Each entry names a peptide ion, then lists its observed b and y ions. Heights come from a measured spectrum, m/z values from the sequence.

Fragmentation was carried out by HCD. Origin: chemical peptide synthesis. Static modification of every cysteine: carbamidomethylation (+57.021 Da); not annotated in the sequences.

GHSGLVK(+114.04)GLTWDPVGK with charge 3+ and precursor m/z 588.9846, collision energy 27
147.113[80] y1
195.088[420] b2
204.134[300] y2
258.145[30] y5^2+
282.120[110] b3
303.203[30] y3
339.141[30] b4
397.219[280] b7^2+
400.255[779] y4
401.708[70] y7^2+
425.730[60] b8^2+
452.225[280] b5
458.250[30] y8^2+
482.272[210] b9^2+
515.282[290] y5
532.796[160] b10^2+
551.294[889] b6
607.830[330] y10^2+
657.364[100] y11^2+
683.349[180] b12^2+
701.362[599] y6
731.875[30] b13^2+
742.417[80] y13^2+
781.410[50] b14^2+
785.933[210] y14^2+
793.432[170] b7
802.409[999] y7
809.920[40] b15^2+
850.453[100] b8
915.493[240] y8
963.537[80] b9
972.515[809] y9
1064.585[30] b10
1214.653[40] y10

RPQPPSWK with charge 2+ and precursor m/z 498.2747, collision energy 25
147.113[789] y1
240.140[80] b4^2+
254.161[230] b2
288.666[20] b5^2+
332.182[20] b6^2+
333.192[330] y2
382.220[400] b3
420.224[60] y3
425.222[60] b7^2+
479.272[50] b4
517.277[60] y4
614.330[380] y5
663.357[719] b6
742.388[40] y6
839.441[120] y7
849.437[999] b7

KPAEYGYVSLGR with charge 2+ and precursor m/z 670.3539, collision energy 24
175.119[40] y1
226.155[270] b2
232.140[30] y2
297.192[60] b3
345.224[20] y3
426.235[130] b4
432.257[90] y4
531.325[70] y5
557.780[10] y10^2+
589.298[130] b5
606.306[999] y11^2+
646.320[30] b6
694.388[70] y6
751.410[240] y7
809.383[40] b7
908.451[40] b8
914.473[270] y8
995.483[20] b9
1043.516[170] y9
1108.567[20] b10
1114.553[330] y10
1165.589[10] b11
1211.605[420] y11

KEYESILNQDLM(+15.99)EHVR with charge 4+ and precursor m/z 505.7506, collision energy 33
175.119[999] y1
211.108[70] b3^2+
258.145[130] b2
270.648[40] y4^2+
274.187[330] y2
344.166[140] y5^2+
400.708[260] y6^2+
411.246[360] y3
421.208[90] b3
458.221[280] y7^2+
522.251[240] y8^2+
540.289[430] y4
550.251[160] b4
579.272[500] y9^2+
637.283[719] b5
687.324[300] y5
750.367[769] b6
800.408[210] y6
863.451[80] b7
915.435[250] y7

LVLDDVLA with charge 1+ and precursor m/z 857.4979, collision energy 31
203.139[80] y2
213.160[849] b2
302.207[10] y3
326.244[250] b3
441.271[240] b4
556.298[999] b5
645.345[10] y6
655.366[290] b6
768.450[30] b7